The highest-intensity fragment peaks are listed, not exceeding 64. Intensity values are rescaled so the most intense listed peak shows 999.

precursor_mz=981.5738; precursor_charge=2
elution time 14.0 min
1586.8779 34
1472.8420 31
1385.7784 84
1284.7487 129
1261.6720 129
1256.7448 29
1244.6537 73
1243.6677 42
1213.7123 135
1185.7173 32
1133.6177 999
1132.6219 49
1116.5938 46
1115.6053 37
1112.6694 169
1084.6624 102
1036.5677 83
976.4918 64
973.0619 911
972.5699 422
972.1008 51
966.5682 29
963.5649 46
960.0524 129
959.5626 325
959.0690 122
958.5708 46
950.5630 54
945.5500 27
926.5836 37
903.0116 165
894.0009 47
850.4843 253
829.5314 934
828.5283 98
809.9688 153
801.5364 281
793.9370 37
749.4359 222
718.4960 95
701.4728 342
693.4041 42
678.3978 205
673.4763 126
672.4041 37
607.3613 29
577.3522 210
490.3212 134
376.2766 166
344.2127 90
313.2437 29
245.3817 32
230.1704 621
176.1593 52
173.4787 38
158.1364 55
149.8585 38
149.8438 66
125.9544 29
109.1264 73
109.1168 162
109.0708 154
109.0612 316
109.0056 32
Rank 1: [TMT6plex]-NK[TMT6plex]QPWTATSNK[TMT6plex] (prob. 99%)
Calculated monoisotopic mass: 1961.1303 Da
Cleavages seen: 10 of 10
Protein match: FAS1 domain-containing protein (CHLRE_09g394200v5, A0A2K3DDA0)
Taxon: Chlamydomonas reinhardtii
Measured neutral mass: 1961.133 Da
Peak annotations:
ion	m/z
y8	1133.6177
b3	829.5314
p-17^2	973.0619
intact tag	230.1704
p-18^2	972.5699
b2	701.4728
a3	801.5364
y6	850.4843
y5	749.4359
y3	577.3522
y4	678.3978
b5	1112.6694
y1	376.2766
y10^2	809.9688
b6	1213.7123
y2	490.3212
b7	1284.7487
y9	1261.6720
a2	673.4763
a5	1084.6624
b1	344.2127
b8	1385.7784
y7	1036.5677
y9-17	1244.6537
y8-17	1116.5938
y9-18	1243.6677
b8^2	693.4041
y8-18	1115.6053
b10^2	793.9370
b4	926.5836
b10	1586.8779
a6	1185.7173
b9	1472.8420
b6^2	607.3613

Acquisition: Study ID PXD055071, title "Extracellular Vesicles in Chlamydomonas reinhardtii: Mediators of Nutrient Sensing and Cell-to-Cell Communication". Organism of origin: Chlamydomonas reinhardtii. Sample conditions: material: extracellular vesicles from culture medium. Proteins were subjected to digestion with trypsin. Peptides were fragmented with HCD and the spectra were recorded on Orbitrap Fusion.